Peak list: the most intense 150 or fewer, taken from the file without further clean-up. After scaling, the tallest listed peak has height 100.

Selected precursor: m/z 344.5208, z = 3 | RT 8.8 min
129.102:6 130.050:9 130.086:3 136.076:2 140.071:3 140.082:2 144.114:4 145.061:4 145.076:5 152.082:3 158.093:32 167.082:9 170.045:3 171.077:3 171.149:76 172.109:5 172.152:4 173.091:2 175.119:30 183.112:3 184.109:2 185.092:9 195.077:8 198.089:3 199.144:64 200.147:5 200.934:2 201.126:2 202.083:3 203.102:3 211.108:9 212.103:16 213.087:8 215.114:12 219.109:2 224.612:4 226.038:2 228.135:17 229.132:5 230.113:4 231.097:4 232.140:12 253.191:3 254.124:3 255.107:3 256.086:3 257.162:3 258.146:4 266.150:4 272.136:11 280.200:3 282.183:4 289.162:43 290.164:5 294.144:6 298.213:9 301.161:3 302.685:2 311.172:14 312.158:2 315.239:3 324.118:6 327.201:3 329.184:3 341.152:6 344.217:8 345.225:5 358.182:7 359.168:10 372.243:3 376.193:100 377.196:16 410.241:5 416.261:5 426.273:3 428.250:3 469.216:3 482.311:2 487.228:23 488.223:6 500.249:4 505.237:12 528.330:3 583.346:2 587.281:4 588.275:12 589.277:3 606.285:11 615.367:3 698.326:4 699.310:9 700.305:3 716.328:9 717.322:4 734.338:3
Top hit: VVVQTESGGR
P(correct): 99%
Alternative assignments: none in contention
Mass error: -0.1 ppm | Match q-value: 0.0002 | Species: Homo sapiens
Explained peaks: y4 at 376.193, a2 at 171.149, b2 at 199.144, y3 at 289.162, y1-NH3 at 158.093, y1 at 175.119, y5-H2O at 487.228, internal VQ at 228.135, y4+i at 377.196, internal QT-H2O at 212.103, internal VQT-H2O at 311.172, y5 at 505.237, y6-H2O at 588.275, y2 at 232.140, y2-NH3 at 215.114, y3-NH3 at 272.136, y6 at 606.285, y4-NH3 at 359.168, b3 at 298.213, y7-H2O at 716.328, internal TE-H2O at 213.087, y4-H2O at 358.182, b2+i at 200.147, y3+i at 290.164, internal SG at 145.061, y7-NH3 at 717.322, internal TE at 231.097, a2+i at 172.152, internal QT at 230.113, b4 at 426.273, internal VQT at 329.184, y7 at 734.338, internal SGG at 202.083, internal VVQ at 327.201, y6-H2O+i at 589.277, internal VVQT at 428.250, internal TE-CO at 203.102, b3-H2O at 280.200

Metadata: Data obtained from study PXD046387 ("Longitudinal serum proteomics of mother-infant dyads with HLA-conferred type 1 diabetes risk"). Species sampled: Homo sapiens. The peptides come from proteins digested with trypsin. Spectra were recorded on Q Exactive HF using HCD fragmentation.